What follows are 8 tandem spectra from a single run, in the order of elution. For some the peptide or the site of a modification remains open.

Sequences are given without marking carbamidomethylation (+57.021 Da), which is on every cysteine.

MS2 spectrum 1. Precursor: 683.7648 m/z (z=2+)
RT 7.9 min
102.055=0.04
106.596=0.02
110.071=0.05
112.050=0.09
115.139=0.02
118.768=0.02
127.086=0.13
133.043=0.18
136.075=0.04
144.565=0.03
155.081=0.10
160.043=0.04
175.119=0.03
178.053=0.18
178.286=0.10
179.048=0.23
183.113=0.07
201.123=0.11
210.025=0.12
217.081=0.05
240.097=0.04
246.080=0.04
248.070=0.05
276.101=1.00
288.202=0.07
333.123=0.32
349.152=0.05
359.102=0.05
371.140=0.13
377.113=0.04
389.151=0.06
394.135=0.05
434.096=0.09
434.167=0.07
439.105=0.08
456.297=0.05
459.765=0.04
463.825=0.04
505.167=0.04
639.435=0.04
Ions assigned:
- 179.048: y1
- 276.101: y2
- 333.123: y3
- 434.167: y4
- 389.151: b3
- 371.140: b3-H2O
- 102.055: a1
- 201.123: a2
- 127.086: internal-GP-CO
- 155.081: internal-GP
- 217.081: internal-SE
- 248.070: internal-CS
- 359.102: internal-CSE-H2O
- 377.113: internal-CSE
- 505.167: internal-CSEQ
- 133.043: immonium C(cam)
Candidate: EVCSEQAETGPC
Estimated confidence: likely, 80%

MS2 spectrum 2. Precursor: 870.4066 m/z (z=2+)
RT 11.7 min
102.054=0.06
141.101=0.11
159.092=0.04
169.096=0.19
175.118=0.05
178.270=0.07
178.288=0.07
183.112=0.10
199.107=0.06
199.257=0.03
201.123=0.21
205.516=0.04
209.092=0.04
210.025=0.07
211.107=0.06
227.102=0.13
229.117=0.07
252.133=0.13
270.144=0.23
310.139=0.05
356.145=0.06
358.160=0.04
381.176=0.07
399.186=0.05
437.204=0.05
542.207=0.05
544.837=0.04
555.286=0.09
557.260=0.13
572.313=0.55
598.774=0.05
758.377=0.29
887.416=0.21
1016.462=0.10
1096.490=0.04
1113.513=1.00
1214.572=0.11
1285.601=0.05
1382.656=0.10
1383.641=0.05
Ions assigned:
- 175.118: y1
- 572.313: y5
- 758.377: y7
- 887.416: y8
- 1016.462: y9
- 1113.513: y10
- 557.260: y10++
- 1214.572: y11
- 1285.601: y12
- 1382.656: y13
- 229.117: b2
- 358.160: b3
- 555.286: y5-NH3
- 1096.490: y10-NH3
- 598.774: y11-H2O++
- 211.107: b2-H2O
- 437.204: b4-H2O
- 102.054: a1
- 201.123: a2
- 141.101: internal-PA-CO
- 169.096: internal-PA
- 199.107: internal-TP
- 209.092: internal-EP-H2O
- 227.102: internal-EP
- 252.133: internal-PAT-H2O
- 270.144: internal-PAT
- 356.145: internal-PEE
- 399.186: internal-EPAT
- 542.207: internal-PEEGE
Candidate: EVEPATPEEGEPATQR
Estimated confidence: near certain, 99%
Monoisotopic mass: 1738.8010 Da

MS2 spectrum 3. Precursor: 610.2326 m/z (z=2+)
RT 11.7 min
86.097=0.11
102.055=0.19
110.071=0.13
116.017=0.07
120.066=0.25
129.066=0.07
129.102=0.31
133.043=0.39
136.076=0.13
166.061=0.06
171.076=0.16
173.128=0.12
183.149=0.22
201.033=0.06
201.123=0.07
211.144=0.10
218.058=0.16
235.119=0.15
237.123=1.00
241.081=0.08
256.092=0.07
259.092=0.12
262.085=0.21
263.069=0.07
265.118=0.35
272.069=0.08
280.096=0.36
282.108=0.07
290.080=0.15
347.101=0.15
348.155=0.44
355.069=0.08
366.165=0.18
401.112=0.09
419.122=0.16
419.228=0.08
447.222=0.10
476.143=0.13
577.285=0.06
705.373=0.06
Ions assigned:
- 120.066: y1
- 280.096: y2
- 265.118: b2
- 366.165: b3
- 102.055: y1-H2O
- 262.085: y2-H2O
- 348.155: b3-H2O
- 447.222: b4-H2O
- 237.123: a2
- 173.128: internal-TV-CO
- 201.123: internal-TV
- 218.058: internal-GC
- 241.081: internal-EE-H2O
- 259.092: internal-EE
- 272.069: internal-CE-H2O
- 290.080: internal-CE
- 347.101: internal-GCE
- 401.112: internal-CEE-H2O
- 419.122: internal-CEE
- 476.143: internal-GCEE
- 133.043: immonium C(cam)
- 136.076: immonium Y
Candidate: TYTVGCEECT
Estimated confidence: likely, 70%

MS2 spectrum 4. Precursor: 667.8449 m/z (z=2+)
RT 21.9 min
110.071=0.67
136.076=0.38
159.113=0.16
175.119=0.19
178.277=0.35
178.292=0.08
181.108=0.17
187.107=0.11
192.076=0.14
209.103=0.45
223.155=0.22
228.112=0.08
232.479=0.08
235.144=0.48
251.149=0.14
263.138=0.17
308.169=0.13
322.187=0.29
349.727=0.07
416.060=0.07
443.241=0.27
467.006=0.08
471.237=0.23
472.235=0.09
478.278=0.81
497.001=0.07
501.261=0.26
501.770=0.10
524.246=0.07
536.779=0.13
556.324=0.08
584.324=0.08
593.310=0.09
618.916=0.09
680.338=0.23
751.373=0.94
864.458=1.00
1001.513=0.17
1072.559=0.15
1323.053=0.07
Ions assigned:
- 175.119: y1
- 478.278: y4
- 593.310: y5
- 680.338: y6
- 751.373: y7
- 864.458: y8
- 1001.513: y9
- 501.261: y9++
- 1072.559: y10
- 536.779: y10++
- 263.138: b2
- 471.237: b4
- 584.324: b5
- 235.144: a2
- 443.241: a4
- 556.324: a5
- 181.108: internal-AH-CO
- 209.103: internal-AH
- 223.155: internal-HL-CO
- 251.149: internal-HL
- 322.187: internal-AHL
- 110.071: immonium H
- 136.076: immonium Y
Candidate: YVAHLASDFGVR
Estimated confidence: near certain, 99%
Monoisotopic mass: 1333.6779 Da

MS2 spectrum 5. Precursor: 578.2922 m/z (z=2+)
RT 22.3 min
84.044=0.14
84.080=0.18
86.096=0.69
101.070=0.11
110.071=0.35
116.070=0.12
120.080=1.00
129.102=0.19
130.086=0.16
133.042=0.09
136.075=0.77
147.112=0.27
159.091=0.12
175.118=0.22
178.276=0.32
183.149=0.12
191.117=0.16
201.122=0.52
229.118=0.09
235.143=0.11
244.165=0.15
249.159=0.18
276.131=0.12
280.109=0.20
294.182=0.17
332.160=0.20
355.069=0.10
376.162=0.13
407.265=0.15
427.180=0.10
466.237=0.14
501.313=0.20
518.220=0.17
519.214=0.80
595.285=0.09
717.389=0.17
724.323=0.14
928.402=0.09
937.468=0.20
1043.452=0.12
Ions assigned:
- 175.118: y1
- 501.313: y4
- 717.389: y6
- 937.468: y8
- 276.131: b3
- 191.117: a2
- 86.096: immonium L/I
- 120.080: immonium F
- 136.075: immonium Y
Candidate: FAGYTDNLVR
Estimated confidence: likely, 80%

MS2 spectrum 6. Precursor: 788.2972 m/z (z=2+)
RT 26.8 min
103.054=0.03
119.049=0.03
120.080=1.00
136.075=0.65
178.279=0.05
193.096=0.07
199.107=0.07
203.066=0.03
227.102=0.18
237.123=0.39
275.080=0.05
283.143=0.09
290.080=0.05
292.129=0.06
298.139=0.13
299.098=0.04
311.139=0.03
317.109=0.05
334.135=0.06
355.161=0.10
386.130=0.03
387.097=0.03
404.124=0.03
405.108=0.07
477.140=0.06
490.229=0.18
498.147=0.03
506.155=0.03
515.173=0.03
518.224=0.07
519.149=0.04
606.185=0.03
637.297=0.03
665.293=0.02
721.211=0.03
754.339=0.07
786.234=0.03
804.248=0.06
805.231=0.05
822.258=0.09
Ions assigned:
- 237.123: y2
- 754.339: y7
- 203.066: b2
- 317.109: b3
- 477.140: b4
- 606.185: b5
- 721.211: b6
- 822.258: b7
- 299.098: b3-H2O
- 804.248: b7-H2O
- 805.231: b7-NH3
- 199.107: internal-TP
- 227.102: internal-PE
- 275.080: internal-NC
- 283.143: internal-YF-CO
- 290.080: internal-CE
- 292.129: internal-AGY
- 298.139: internal-PEA
- 311.139: internal-YF
- 355.161: internal-PEAG
- 387.097: internal-CED-H2O
- 404.124: internal-NCE
- 405.108: internal-CED
- 506.155: internal-CEDT
- 518.224: internal-PEAGY
- 519.149: internal-DNCE
- 665.293: internal-PEAGYF
- 120.080: immonium F
- 136.075: immonium Y
Candidate: SDNCEDTPEAGYFA
Estimated confidence: near certain, 99%
Monoisotopic mass: 1574.5831 Da

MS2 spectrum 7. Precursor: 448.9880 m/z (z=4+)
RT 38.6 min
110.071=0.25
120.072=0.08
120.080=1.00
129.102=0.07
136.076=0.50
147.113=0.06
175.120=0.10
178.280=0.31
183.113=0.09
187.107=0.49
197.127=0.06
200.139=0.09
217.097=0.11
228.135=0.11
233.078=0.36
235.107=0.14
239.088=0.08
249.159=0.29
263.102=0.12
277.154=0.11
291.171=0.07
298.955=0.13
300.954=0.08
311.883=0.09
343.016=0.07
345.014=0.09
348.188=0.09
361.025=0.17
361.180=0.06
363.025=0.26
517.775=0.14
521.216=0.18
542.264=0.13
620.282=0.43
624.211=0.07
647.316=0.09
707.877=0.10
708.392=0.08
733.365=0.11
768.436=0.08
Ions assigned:
- 147.113: y1
- 291.171: y3
- 348.188: y4
- 542.264: y6
- 768.436: y8
- 517.775: y10++
- 263.102: b2
- 129.102: y1-H2O
- 187.107: y2-NH3
- 707.877: y14-NH3++
- 235.107: a2
- 110.071: immonium H
- 120.080: immonium F
Candidate: FDVQVGLHELLGHGSGK
Estimated confidence: very likely, 90%
Monoisotopic mass: 1791.9268 Da

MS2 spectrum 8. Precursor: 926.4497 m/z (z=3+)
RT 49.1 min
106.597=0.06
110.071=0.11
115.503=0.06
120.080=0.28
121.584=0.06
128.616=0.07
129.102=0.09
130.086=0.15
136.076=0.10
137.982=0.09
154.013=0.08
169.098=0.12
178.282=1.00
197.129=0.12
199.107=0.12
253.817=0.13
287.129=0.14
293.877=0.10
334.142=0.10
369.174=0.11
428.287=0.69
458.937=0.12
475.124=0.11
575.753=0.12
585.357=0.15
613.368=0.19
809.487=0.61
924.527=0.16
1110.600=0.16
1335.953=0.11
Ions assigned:
- 428.287: y4
- 613.368: y6
- 809.487: y8
- 129.102: y1-H2O
- 130.086: y1-NH3
- 169.098: internal-PA
- 197.129: internal-PV
- 199.107: internal-PT
- 369.174: internal-DPVG
- 120.080: immonium F
Candidate: TEFTQGM[Oxidation]ILPTMN[Deamidated]GESVDPVGQPALK
Estimated confidence: toss-up, 55%

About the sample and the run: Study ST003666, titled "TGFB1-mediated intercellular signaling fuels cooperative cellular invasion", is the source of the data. Origin (species): Homo sapiens. Conditioned media from leader and follower cultures; label-free LC-MS/MS proteomics on Orbitrap Fusion Lumos, searched against human UniProtKB/Swiss-Prot. Experimental condition: material: conditioned medium; strain: follower subpopulation. The digest was prepared with trypsin. Note that the data were acquired on Thermo Orbitrap Fusion Lumos Tribrid with HCD fragmentation.